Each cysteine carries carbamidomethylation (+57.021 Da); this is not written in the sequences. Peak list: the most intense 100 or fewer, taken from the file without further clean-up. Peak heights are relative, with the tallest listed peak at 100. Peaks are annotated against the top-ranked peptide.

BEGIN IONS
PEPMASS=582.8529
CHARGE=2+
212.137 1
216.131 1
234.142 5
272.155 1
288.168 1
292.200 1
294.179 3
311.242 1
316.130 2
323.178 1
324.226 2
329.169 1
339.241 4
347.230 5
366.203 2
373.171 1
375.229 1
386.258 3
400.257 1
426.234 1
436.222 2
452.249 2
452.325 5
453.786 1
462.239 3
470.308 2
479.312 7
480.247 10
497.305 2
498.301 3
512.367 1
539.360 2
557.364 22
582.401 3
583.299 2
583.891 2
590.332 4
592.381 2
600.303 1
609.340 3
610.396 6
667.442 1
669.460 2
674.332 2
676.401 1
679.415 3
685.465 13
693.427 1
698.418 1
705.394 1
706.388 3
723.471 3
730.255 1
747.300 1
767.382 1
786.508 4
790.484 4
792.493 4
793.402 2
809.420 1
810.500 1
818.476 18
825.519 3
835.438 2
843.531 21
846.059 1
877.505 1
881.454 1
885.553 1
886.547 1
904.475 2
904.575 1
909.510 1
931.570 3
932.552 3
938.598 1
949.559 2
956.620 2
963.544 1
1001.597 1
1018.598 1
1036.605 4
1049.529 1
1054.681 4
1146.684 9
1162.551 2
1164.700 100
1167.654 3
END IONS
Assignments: [(216.131, "y2-H2O"), (234.142, "y2"), (294.179, "a3"), (339.241, "internal-KPL"), (347.230, "y3"), (400.257, "internal-IGTK"), (452.249, "a5"), (452.325, "internal-KPLI"), (462.239, "b5-H2O"), (480.247, "b5"), (497.305, "internal-PIGTK"), (539.360, "y5-H2O"), (557.364, "y5"), (590.332, "b6-H2O"), (667.442, "y6-H2O"), (685.465, "y6"), (705.394, "b7"), (786.508, "y7"), (790.484, "a8"), (818.476, "b8"), (825.519, "y8-H2O"), (843.531, "y8"), (931.570, "b9"), (938.598, "y9-H2O"), (956.620, "y9"), (1018.598, "b10"), (1164.700, "precursor")]
Proposed sequence: (-17.03)-QPIGTKPLISK (99%)
Modified residues: cyclisation to pyroglutamate on the N-terminus; Formula: C54H93N13O15; Calculated mass: 1163.6914 Da; Error: -0.1 ppm; Explained intensity: 66%; Backbone bonds with an ion: 9 of 10; Measured neutral mass: 1163.691 Da; Order not shown by the fragments: Q1-P2

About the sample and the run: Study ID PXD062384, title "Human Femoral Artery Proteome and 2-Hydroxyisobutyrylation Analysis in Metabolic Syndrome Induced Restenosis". Species: Homo sapiens. Proteins were digested with trypsin. For these measurements the instrument was timsTOF Pro. Peaks come from MaxQuant's processed lists, in which most multiply charged fragments are given as 1+.